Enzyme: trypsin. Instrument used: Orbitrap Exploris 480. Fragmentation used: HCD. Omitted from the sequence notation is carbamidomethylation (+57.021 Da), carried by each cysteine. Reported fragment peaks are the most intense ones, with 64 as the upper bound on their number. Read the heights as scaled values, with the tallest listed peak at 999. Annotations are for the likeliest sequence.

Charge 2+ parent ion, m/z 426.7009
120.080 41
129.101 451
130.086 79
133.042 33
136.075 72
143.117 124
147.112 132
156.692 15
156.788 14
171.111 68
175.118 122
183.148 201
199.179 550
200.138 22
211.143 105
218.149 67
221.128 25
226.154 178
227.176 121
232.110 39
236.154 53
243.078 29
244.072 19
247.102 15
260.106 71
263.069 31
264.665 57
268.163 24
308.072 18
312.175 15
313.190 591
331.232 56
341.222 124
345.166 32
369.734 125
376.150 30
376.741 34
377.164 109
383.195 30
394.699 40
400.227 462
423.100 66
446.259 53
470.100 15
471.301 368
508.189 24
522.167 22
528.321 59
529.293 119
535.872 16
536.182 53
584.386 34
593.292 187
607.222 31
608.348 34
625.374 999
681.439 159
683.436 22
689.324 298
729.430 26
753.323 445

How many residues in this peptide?
Residues: 7.

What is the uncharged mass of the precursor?
Applying (m/z − 1.00728) × 2 yields 851.387 Da.

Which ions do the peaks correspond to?
y(1) +K at 147.112 | y(2) +A at 218.149 | y(3) +L at 331.232 | y(4) +D at 446.259 | y(5) +M[+15.9949] at 593.292 | y(6) +C at 753.323 | y(6)^2+ at 377.164 | b(2) +VC at 260.106 | b(4) +M[+15.9949]D at 522.167 | y(1)-H2O at 129.101 | y(1)-NH3 at 130.086 | y(2)-H2O at 200.138 | y(5)-CH4SO at 529.293 | y(6)-CH4SO at 689.324 | y(6)-CH4SO^2+ at 345.166 | a(2) at 232.110 | precursor-CH4SO^2+ at 394.699 | C(cam) immonium at 133.042

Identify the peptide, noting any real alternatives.
1. VCM[+15.9949]DLAK [near certain]

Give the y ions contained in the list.
y1, y2, y3, y4, y5 and y6.

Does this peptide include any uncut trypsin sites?
None.

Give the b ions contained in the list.
b2 and b4.